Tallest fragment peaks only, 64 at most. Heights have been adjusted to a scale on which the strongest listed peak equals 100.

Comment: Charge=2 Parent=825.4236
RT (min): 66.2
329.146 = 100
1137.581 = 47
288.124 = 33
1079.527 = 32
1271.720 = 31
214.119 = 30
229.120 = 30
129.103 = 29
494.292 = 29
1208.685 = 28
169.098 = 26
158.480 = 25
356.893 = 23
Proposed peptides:
- VNDLASQEELGFTVK	90%
Mods: none
Formula: C72H116N18O26
Theoretical neutral mass: 1648.8308 Da
Precursor mass error: +1.1 ppm
Intensity explained: 57%
Bond coverage: 4 of 14
Residues the ladder does not order: V1-N2, L4-A5, S6-G11, F12-K15
Peak labels: 129.103 -> y1-H2O; 214.119 -> b2; 229.120 -> DL internal; 329.146 -> b3; 494.292 -> y4; 1137.581 -> y10

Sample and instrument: The study's record names Streptococcus pneumoniae TIGR4 and Streptococcus pneumoniae D39. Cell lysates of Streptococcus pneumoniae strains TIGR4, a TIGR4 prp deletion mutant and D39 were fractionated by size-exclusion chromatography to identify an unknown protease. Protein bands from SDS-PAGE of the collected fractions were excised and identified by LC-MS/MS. Cleavage enzyme: trypsin. These spectra were measured on Q Exactive HF.